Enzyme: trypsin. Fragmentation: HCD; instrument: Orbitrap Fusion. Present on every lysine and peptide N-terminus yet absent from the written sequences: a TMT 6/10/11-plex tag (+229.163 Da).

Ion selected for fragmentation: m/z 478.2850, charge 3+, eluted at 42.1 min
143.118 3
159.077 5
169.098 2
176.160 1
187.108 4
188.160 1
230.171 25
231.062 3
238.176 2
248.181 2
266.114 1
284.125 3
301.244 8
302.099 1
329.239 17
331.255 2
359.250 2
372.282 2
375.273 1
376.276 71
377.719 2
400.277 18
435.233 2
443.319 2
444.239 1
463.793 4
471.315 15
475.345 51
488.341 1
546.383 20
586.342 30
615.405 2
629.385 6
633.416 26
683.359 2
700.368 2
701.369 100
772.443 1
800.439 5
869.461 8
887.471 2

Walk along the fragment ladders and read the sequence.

Converting the precursor at m/z 478.2850 (3+) to neutral mass gives 1431.833 Da.

With water plus a proton (19.018) as the starting point, the y ladder from the C-terminus reads:
y1 376.276: +357.258 = K(+229.16)
y2 475.345: +99.069 = V
y3 546.383: +71.038 = A
y4 633.416: +87.033 = S
MH+ minus the last y ion: 799.42 = a stretch of undetermined residues

b-ion ladder, read starting at the N-terminus, from a single proton (1.007):
b1 329.239: +328.232 = V with the terminal +229.16
b2 400.277: +71.038 = A
b3 471.315: +71.038 = A
b4 586.342: +115.027 = D
b5 701.369: +115.027 = D
b6 800.439: +99.070 = V
b7 887.471: +87.032 = S
From the final b ion to the full peptide (MH+, water subtracted): 527.36 = a stretch of undetermined residues

The matching peptide is VAADDVSAVK; 1431.834 Da is its calculated mass.

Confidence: 99%
Interpreted peaks: 159.077: SA internal, 169.098: VS-H2O internal, 187.108: VS internal, 230.171: whole tag, 231.062: DD internal, 238.176: y2++, 301.244: a1, 302.099: ADD internal, 329.239: b1, 359.250: y1-NH3, 372.282: a2, 376.276: y1, 400.277: b2, 443.319: a3, 471.315: b3, 475.345: y2, 546.383: y3, 586.342: b4, 615.405: y4-H2O, 633.416: y4, 683.359: b5-H2O, 701.369: b5, 772.443: a6, 800.439: b6, 869.461: b7-H2O, 887.471: b7